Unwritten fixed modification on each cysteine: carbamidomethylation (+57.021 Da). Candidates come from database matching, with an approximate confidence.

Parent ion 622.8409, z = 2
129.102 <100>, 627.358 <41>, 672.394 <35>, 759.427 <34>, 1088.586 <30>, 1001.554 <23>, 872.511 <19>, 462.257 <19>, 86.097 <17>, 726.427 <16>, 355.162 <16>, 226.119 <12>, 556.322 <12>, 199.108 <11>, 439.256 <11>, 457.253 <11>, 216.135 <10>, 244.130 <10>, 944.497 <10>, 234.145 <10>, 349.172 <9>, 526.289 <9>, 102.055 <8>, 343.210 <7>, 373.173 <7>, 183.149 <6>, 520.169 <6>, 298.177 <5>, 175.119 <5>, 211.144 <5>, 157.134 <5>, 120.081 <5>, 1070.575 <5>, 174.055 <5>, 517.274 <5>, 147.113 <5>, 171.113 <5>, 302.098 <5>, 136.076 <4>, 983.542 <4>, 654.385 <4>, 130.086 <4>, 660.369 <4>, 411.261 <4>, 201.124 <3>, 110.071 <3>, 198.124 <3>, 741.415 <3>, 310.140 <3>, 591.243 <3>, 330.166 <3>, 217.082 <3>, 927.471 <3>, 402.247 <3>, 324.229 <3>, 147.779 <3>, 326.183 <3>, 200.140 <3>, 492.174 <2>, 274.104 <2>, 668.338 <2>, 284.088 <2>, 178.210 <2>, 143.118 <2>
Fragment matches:
imm. L/I: 86.10
b3-H2O: 355.16
b2-H2O: 226.12
a2: 216.14
b2: 244.13
imm. E: 102.06
b3: 373.17
y1: 175.12
b9: 1070.58
y5: 660.37
Candidate peptides:
1. KN(deam)EIVN(deam)LEKR | 90%
Molecular formula: C53H93N15O19
Monoisotopic mass: 1243.6772 Da
Share of listed intensity explained: 15%
Backbone bonds with an ion: 4 of 9
Order not shown by the fragments: K1-N2, I4-V5, N6-K9

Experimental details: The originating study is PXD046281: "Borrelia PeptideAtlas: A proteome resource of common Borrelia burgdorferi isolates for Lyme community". organism=Borreliella burgdorferi. Recorded for this sample: run type: fraction series; strain: B31-5A4; extract: total proteome, high pH reversed-phase fractionation; fraction: fraction 11.